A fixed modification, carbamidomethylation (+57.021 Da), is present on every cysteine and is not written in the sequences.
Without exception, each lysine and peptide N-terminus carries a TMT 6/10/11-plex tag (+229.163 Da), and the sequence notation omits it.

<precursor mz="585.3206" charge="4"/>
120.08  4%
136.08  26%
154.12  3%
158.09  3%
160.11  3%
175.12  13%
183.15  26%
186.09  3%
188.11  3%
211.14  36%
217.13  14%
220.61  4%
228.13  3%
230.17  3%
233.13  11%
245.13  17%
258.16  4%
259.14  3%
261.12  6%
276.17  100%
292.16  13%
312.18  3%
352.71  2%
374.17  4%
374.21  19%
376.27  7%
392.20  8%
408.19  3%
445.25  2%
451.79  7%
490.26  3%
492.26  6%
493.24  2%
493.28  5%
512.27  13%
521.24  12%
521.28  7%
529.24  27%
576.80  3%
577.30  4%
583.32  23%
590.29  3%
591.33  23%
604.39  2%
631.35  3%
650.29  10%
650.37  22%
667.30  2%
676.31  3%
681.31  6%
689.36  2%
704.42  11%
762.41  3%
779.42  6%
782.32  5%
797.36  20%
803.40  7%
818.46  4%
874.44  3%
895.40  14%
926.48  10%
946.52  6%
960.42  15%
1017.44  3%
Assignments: y1 +K (376.27), y3 +DI (604.39), b4++ (451.79), b7++ +PM[Oxidation]D (631.35), imm F (120.08), cleaved tag (230.17)
Possible identities:
  DLSKPM[Oxidation]DFNPDDIK, probability 90%
Monoisotopic mass: 2337.2495 Da; Matched intensity: 4%; Cleavages seen: 4 of 13; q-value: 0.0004; Observed mass: 2337.253 Da

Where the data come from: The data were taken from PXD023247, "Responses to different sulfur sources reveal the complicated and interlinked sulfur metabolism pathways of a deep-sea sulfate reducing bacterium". The biological source of the sample is Oceanidesulfovibrio marinus. Sample conditions: run type: fraction series; strain: CS1; material: cells. The protease here was trypsin. Instrument = Q Exactive Plus; fragmentation = HCD.